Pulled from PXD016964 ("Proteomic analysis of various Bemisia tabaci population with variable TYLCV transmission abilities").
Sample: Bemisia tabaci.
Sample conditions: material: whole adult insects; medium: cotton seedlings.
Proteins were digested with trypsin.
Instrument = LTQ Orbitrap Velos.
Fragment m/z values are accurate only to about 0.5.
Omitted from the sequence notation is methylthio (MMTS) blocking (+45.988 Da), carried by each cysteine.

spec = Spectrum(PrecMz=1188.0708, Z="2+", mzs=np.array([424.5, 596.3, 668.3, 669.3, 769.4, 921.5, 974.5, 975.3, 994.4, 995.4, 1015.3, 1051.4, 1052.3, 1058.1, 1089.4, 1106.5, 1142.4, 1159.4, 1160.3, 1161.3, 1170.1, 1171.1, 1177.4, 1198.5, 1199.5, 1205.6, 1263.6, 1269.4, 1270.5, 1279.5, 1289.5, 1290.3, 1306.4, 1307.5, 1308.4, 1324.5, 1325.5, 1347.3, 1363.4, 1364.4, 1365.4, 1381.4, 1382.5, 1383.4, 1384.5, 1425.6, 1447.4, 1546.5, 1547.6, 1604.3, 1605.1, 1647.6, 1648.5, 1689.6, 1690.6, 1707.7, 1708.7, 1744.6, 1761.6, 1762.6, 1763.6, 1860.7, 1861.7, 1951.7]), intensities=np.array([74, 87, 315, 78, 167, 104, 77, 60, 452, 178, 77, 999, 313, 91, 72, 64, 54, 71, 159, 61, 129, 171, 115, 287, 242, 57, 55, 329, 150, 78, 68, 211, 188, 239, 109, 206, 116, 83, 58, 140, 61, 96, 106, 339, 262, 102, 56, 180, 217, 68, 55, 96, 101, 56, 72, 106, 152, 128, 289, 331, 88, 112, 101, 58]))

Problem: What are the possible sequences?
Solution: AGTVWVNTYNAFGPQTPFGGYK
Certainty: 0.99

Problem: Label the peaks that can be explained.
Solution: 668.3 (y6), 769.4 (y7), 994.4 (y9), 1051.4 (y10), 1198.5 (y11), 1269.4 (y12), 1383.4 (y13), 1546.5 (y14), 1647.6 (y15), 1761.6 (y16), 1860.7 (y17), 1106.5 (b10), 1177.4 (b11), 1324.5 (b12), 1381.4 (b13), 1707.7 (b16), 1951.7 (b18), 1744.6 (y16-NH3), 596.3 (b6-H2O), 974.5 (b9-H2O), 1089.4 (b10-NH3), 1159.4 (b11-H2O), 1160.3 (b11-NH3), 1306.4 (b12-H2O), 1307.5 (b12-NH3), 1363.4 (b13-H2O), 1364.4 (b13-NH3), 1689.6 (b16-H2O), 1690.6 (b16-NH3), 669.3 (y6 M+1), 995.4 (y9 M+1), 1052.3 (y10 M+1), 1161.3 (b11-NH3 M+1), 1199.5 (y11 M+1), 1270.5 (y12 M+1), 1308.4 (b12-NH3 M+1), 1325.5 (b12 M+1), 1384.5 (y13 M+1), 1547.6 (y14 M+1), 1648.5 (y15 M+1), 1762.6 (y16 M+1), 1861.7 (y17 M+1)

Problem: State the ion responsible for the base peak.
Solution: Assignment for m/z 1051.4: y10, i.e. the last 10 residues (GPQTPFGGYK), charge 1+.

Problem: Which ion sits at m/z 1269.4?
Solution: The peak at m/z 1269.4 is y12: the last 12 residues (AFGPQTPFGGYK), charge 1+.